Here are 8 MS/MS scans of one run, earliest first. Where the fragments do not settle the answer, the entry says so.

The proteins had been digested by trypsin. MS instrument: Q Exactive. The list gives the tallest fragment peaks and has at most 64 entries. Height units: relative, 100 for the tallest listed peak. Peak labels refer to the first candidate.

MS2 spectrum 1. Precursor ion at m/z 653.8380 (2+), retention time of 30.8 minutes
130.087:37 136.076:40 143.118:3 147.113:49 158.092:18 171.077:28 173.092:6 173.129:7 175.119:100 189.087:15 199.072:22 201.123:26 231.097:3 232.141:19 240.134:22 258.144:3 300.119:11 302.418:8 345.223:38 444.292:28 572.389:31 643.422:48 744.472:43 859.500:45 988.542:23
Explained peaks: 175.119 is y1, 232.141 is y2, 345.223 is y3, 444.292 is y4, 572.389 is y5, 643.422 is y6, 744.472 is y7, 859.500 is y8, 988.542 is y9, 158.092 is y1-NH3, 199.072 is b2-H2O, 300.119 is b3-H2O, 189.087 is a2, 173.092 is int. TA, 231.097 is int. TE
Suggested sequence: ESTEDTAKVLGR selected as M+1 (almost certain)
Monoisotopic mass: 1304.6572 Da
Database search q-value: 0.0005

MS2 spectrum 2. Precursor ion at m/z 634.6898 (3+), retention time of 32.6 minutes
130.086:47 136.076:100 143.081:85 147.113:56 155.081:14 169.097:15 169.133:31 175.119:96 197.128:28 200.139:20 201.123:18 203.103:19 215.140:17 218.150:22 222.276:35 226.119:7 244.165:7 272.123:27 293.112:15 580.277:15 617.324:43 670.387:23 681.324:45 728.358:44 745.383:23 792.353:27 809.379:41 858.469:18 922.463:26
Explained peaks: 147.113 is y1, 218.150 is y2, 580.277 is y6, 681.324 is y7, 809.379 is y8, 922.463 is y9, 143.081 is b2, 272.123 is b3, 670.387 is b7, 130.086 is y1-NH3, 200.139 is y2-H2O, 201.123 is y2-NH3, 617.324 is y7-CH4SO, 745.383 is y8-CH4SO, 792.353 is y8-NH3, 858.469 is y9-CH4SO, 169.097 is int. AP, 169.133 is int. PV-CO, 197.128 is int. PV
Suggested sequence: AAEAKKAPVLIQTSM(ox)GAAK selected as M+1 (almost certain)
Monoisotopic mass: 1900.0452 Da
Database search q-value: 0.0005

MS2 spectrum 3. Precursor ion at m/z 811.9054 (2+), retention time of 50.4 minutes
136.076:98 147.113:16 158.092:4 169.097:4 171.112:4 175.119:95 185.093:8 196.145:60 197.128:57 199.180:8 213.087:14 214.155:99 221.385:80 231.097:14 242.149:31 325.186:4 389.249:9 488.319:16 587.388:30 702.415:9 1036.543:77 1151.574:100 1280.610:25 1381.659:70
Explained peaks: 175.119 is y1, 389.249 is y3, 488.319 is y4, 587.388 is y5, 702.415 is y6, 1036.543 is y9, 1151.574 is y10, 1280.610 is y11, 1381.659 is y12, 242.149 is b2, 158.092 is y1-NH3, 325.186 is b3-H2O, 214.155 is a2, 213.087 is int. TE-H2O, 231.097 is int. TE, 136.076 is Imm-Y
Suggested sequence: QITEN(deam)GNYDVVITR (almost certain)
Monoisotopic mass: 1621.7948 Da
Precursor error: +0.9 ppm
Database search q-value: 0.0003

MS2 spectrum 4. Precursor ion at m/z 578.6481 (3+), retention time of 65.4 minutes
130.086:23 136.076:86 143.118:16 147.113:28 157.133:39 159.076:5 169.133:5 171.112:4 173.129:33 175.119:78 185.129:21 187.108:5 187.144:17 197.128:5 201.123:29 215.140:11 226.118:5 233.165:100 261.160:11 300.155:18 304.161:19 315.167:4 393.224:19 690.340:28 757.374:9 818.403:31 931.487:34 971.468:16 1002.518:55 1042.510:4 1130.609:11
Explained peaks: 175.119 is y1, 304.161 is y2, 690.340 is y6, 818.403 is y7, 931.487 is y8, 1002.518 is y9, 1130.609 is y10, 261.160 is b2, 233.165 is a2, 157.133 is int. LA-CO, 159.076 is int. AS, 185.129 is int. LA, 187.108 is int. SV, 300.155 is int. LAD
Suggested sequence: FLADGVKAIQASVEER selected as M+1 (almost certain)
Monoisotopic mass: 1731.9155 Da
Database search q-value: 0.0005

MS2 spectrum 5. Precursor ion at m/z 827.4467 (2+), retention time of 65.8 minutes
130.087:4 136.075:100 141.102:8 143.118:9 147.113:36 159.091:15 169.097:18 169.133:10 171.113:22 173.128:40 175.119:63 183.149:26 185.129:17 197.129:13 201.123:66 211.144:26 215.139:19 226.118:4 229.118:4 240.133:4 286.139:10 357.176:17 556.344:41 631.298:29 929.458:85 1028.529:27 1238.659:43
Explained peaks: 175.119 is y1, 631.298 is y5, 929.458 is y8, 1028.529 is y9, 1238.659 is y11, 201.123 is b2, 173.128 is a2, 143.118 is int. GL-CO, 171.113 is int. GL, 183.149 is int. PL-CO, 211.144 is int. PL, 226.118 is int. QP
Suggested sequence: VTVDPLVGLQPC(cam)QAR selected as M+1 (highly likely)
Monoisotopic mass: 1651.8716 Da
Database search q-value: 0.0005

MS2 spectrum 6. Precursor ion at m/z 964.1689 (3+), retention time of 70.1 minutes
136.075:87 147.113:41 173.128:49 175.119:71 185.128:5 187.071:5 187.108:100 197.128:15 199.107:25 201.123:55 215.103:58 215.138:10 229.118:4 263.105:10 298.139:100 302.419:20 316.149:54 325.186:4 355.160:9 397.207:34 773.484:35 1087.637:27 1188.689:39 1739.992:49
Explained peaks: 147.113 is y1, 773.484 is y7, 1087.637 is y11, 1188.689 is y12, 1739.992 is y17, 215.103 is b2, 316.149 is b3, 298.139 is b3-H2O, 397.207 is b4-H2O, 187.108 is a2, 173.128 is int. VT-CO, 187.071 is int. EG, 197.128 is int. PV, 201.123 is int. VT, 215.138 is int. LT, 229.118 is int. VE, 325.186 is int. PVQ
Suggested sequence: DVTVEGSN(deam)EFAPVQNLTGSAVGQKVTLK selected as M+1 (more likely than not); or DVTVEGSNEFAPVQNLTGSAVGQKVTLK selected as M+2 (less likely)
The extra dalton could be deamidation or an isotope peak.

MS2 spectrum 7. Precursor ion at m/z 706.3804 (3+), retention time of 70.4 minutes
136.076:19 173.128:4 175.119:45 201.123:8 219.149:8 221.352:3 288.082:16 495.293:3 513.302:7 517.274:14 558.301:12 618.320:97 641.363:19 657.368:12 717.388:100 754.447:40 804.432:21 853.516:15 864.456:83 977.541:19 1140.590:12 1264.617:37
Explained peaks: 175.119 is y1, 513.302 is b5, 641.363 is b6, 754.447 is b7, 853.516 is b8, 1140.590 is b11, 495.293 is b5-H2O, 288.082 is int. GDD
Suggested sequence: LGDKVQIVGDDLFVTNPER selected as M+2 (highly likely)
Monoisotopic mass: 2114.1008 Da
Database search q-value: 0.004

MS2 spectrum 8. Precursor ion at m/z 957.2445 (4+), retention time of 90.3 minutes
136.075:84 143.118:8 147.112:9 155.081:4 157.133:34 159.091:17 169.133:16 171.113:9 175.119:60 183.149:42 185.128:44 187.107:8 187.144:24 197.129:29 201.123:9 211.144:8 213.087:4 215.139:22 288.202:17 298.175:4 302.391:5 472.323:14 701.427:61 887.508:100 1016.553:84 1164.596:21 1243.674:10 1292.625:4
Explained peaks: 175.119 is y1, 288.202 is y2, 472.323 is y4, 701.427 is y6, 887.508 is y7, 1016.553 is y8, 1243.674 is y10, 185.128 is b2, 157.133 is a2, 143.118 is int. AV-CO, 171.113 is int. AV, 187.107 is int. VS, 136.075 is Imm-Y, 159.091 is Imm-W
Suggested sequence: AIVSAEKFVQAARDNGYAVGGFNTNNLEWTQAILR selected as M+2 (about even); or AIVSAEKFVQAARDN(deam)GYAVGGFNTNNLEWTQAILR selected as M+1 (less likely)
The extra dalton could be deamidation or an isotope peak.